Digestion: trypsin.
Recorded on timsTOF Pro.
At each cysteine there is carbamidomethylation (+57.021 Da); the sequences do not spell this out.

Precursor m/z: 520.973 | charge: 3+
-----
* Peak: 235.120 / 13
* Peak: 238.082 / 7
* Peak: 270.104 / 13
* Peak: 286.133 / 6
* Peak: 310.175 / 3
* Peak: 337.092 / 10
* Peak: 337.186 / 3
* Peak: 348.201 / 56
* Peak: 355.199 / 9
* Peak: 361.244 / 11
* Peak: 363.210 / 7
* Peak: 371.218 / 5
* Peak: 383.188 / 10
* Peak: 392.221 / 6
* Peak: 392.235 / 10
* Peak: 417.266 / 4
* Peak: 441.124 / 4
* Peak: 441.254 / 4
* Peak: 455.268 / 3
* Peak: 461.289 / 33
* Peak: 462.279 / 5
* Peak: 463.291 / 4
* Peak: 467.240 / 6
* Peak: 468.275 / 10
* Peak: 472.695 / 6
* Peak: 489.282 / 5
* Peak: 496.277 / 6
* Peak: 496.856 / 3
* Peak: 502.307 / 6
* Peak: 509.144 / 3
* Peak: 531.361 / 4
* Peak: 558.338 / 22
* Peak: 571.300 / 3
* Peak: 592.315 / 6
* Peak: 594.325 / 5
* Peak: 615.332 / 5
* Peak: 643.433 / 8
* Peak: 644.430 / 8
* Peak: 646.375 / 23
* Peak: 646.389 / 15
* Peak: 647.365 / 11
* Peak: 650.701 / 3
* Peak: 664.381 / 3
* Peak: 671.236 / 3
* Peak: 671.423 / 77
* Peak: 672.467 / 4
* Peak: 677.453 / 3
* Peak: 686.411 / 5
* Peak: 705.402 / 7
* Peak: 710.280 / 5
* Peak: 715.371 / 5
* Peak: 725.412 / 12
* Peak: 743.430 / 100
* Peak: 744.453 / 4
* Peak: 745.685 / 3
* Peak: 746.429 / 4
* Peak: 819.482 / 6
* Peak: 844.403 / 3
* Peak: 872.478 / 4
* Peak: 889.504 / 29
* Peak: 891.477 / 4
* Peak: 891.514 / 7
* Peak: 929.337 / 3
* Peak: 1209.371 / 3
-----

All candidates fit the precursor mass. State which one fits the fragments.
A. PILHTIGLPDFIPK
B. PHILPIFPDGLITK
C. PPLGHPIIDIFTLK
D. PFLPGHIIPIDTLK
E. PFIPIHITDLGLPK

B, PHILPIFPDGLITK. b and y ions matched to peaks: 2 for A, 8 for B, 1 for C, 3 for D and 3 for E.

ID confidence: 99%
Interpreted peaks:
| m/z | ion |
|---|---|
| 235.120 | b2 |
| 348.201 | b3 |
| 361.244 | y3 |
| 363.210 | y7-H2O^2 |
| 461.289 | b4 |
| 496.277 | internal-PDGLI |
| 558.338 | b5 |
| 643.433 | a6 |
| 646.375 | y6 |
| 671.423 | b6 |
| 725.412 | y7-H2O |
| 743.430 | y7 |
| 872.478 | y8-H2O |